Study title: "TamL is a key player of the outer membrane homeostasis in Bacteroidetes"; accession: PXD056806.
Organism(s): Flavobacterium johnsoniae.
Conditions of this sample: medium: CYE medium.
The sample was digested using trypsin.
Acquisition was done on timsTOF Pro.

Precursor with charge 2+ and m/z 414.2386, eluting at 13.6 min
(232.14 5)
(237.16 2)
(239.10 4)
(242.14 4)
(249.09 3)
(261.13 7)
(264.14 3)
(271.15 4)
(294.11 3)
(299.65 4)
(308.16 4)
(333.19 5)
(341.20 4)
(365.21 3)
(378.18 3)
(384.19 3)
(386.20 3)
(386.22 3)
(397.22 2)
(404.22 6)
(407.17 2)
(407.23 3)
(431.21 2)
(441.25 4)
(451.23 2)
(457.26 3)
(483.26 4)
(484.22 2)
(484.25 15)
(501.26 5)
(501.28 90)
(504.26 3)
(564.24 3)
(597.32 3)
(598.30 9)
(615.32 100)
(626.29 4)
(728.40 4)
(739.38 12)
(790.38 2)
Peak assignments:
| m/z | ion |
|---|---|
| 232.14 | y2 |
| 242.14 | y5-H2O²⁺ |
| 299.65 | y6-NH3²⁺ |
| 308.16 | y6²⁺ |
| 333.19 | y3 |
| 384.19 | int(NPAT) |
| 386.22 | y4-H2O |
| 404.22 | y4 |
| 407.23 | b4-NH3 |
| 483.26 | y5-H2O |
| 484.25 | y5-NH3 |
| 501.28 | y5 |
| 598.30 | y6-NH3 |
| 615.32 | y6 |
| 728.40 | y7 |
Candidate: VINPATGR - 99%
Modifications: none; Monoisotopic mass: 826.4661 Da; Mass error: -4.2 ppm; Matched intensity: 74%; Backbone bonds with an ion: 6 of 7; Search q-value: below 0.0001; Protein's organism: Flavobacterium johnsoniae; Precursor neutral mass: 826.463 Da; Residues whose order the peaks leave open: G7-R8